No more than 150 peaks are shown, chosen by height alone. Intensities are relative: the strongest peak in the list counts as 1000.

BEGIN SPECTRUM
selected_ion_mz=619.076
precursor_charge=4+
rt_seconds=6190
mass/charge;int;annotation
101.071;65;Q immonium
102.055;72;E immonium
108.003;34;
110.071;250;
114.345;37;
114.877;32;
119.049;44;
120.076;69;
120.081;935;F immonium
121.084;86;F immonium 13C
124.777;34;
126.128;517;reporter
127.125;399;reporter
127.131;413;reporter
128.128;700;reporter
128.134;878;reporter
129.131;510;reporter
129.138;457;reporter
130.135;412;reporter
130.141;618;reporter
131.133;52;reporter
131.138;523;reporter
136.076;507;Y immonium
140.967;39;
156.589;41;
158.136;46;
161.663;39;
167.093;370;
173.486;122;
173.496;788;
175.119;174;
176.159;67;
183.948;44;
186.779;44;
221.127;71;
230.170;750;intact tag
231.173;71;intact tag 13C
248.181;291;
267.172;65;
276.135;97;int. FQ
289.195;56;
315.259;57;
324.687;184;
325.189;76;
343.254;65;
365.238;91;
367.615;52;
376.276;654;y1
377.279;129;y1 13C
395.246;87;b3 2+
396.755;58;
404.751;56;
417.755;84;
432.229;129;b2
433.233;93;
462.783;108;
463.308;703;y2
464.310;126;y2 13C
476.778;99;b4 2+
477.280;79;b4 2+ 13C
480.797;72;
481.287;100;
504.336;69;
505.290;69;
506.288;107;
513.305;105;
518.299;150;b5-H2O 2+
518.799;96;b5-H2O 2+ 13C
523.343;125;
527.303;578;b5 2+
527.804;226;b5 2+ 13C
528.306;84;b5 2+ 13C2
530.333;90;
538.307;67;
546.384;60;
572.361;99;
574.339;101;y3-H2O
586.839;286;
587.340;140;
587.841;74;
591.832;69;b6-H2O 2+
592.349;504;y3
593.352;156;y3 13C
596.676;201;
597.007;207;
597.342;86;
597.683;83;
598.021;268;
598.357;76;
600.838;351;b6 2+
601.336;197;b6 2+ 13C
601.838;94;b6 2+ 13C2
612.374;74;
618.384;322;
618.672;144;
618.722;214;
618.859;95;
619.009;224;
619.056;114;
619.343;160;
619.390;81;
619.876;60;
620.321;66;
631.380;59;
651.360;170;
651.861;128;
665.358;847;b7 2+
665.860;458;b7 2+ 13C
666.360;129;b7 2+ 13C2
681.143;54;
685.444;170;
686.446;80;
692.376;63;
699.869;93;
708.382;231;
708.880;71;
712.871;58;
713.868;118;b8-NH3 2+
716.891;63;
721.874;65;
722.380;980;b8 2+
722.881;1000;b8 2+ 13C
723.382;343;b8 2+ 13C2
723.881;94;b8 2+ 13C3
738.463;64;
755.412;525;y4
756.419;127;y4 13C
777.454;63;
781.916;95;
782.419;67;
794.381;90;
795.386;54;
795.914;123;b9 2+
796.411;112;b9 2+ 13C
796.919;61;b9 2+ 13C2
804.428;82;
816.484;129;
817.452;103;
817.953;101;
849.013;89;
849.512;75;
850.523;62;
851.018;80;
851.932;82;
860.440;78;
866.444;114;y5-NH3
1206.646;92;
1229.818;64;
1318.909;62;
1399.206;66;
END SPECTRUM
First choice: [TMT6plex]-SDK[TMT6plex]YTFENFQYESK[TMT6plex] (prob. 99%)
PTMs: a TMT 6/10/11-plex tag on the N-terminus, a TMT 6/10/11-plex tag on K3 and a TMT 6/10/11-plex tag on K14
Chemical formula: C105[13C]12H172N21[15N]3O34
Monoisotopic mass: 2472.2781 Da
Share of listed intensity explained: 63%
Bond coverage: 12 of 13
Measured neutral mass: 2472.275 Da

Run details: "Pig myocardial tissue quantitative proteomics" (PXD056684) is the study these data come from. Organism: Sus scrofa domesticus. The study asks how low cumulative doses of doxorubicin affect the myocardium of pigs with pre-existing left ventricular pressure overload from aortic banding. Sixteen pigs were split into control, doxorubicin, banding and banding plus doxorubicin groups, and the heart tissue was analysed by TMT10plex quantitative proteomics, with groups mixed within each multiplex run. Sample details: strain: Large White; material: myocardial tissue. The proteins had been digested by trypsin. The instrument in this experiment was Orbitrap Fusion; ions were fragmented by HCD.